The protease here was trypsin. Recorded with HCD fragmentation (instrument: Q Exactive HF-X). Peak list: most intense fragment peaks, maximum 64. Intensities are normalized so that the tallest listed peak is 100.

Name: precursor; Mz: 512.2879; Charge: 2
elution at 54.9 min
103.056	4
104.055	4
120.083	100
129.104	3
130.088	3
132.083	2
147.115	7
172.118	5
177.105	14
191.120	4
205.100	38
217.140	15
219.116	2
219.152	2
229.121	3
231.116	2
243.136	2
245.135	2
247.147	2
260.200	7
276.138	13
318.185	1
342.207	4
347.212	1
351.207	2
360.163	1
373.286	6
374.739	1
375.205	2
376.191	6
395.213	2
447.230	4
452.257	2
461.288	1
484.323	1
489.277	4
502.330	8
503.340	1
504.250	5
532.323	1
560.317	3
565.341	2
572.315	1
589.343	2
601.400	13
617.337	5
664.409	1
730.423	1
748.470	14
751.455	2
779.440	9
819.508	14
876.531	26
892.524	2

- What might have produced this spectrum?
  * MIDVLTGFK (very high, 99%)

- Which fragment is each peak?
  immonium M: 104.055
immonium F: 120.083
y1-18: 129.104
y1-17: 130.088
y1: 147.115
a2: 217.140
b2: 245.135
y3: 351.207
b3: 360.163
y4: 452.257
y5: 565.341
b5: 572.315
y6: 664.409
y7: 779.440
y8: 892.524

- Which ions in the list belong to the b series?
  b2, b3 and b5.